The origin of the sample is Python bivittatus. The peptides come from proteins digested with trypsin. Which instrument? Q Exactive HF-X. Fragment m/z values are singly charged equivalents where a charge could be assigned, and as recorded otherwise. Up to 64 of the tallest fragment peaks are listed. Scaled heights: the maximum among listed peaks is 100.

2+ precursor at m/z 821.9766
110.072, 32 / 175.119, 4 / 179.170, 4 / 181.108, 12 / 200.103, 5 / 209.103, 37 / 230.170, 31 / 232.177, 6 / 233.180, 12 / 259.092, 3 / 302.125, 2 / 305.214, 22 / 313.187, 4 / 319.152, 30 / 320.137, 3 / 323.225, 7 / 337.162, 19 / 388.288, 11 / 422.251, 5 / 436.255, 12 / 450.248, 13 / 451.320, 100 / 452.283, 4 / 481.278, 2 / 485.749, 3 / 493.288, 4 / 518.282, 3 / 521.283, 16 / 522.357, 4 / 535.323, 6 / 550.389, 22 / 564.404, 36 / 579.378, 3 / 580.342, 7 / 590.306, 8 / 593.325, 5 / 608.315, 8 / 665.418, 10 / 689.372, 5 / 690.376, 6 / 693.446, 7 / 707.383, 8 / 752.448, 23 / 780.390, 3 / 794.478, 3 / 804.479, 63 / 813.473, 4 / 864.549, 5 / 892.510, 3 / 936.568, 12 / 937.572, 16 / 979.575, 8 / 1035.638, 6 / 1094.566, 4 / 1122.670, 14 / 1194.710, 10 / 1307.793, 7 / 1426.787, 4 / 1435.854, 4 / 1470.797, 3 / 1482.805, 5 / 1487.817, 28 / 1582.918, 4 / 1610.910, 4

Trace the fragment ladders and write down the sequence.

The precursor appears at m/z 821.9766 with charge 2+; its neutral mass is 1641.939 Da.

y ladder, read from the C-terminal end, beginning with water plus a proton (19.018):
y1 451.320: +432.302 = K(+304.21)
y2 550.389: +99.069 = V
y3 665.418: +115.029 = D
y4 752.448: +87.030 = S
y6 936.568: +184.120 = a gap that fits A + L/I (order open)
y7 1035.638: +99.070 = V
y8 1122.670: +87.032 = S
Step from the final y ion to the whole peptide (MH+): 520.28 = an unread stretch

b series, N-terminal end first, starting from the mass of a proton (1.007):
b2 209.103: +208.096 = a gap that fits A + H (order open)
b3 337.162: +128.059 = Q
b4 450.248: +113.086 = L/I
b5 521.283: +71.035 = A
b6 608.315: +87.032 = S
b7 707.383: +99.068 = V

Result: {208.096}QLASV{184.120}SDVK[TMTpro], incomplete where a mass is shown. I and L are not distinguished.

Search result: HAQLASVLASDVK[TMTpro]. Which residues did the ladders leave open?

208.096 = HA (calculated 208.096)
184.120 = LA (calculated 184.121)
Whole peptide: calculated 1641.937 Da, measured 1641.939.

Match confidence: 99%
Labelled peaks:
  451.320 y1
  550.389 y2
  665.418 y3
  752.448 y4
  936.568 y6
  1035.638 y7
  1122.670 y8
  209.103 b2
  337.162 b3
  450.248 b4
  521.283 b5
  608.315 b6
  707.383 b7
  319.152 b3-H2O
  320.137 b3-NH3
  590.306 b6-H2O
  689.372 b7-H2O
  181.108 a2
  422.251 a4
  493.288 a5
  200.103 int(AQ)
  313.187 int(AQL)
  110.072 Imm-H
  305.214 cleaved tag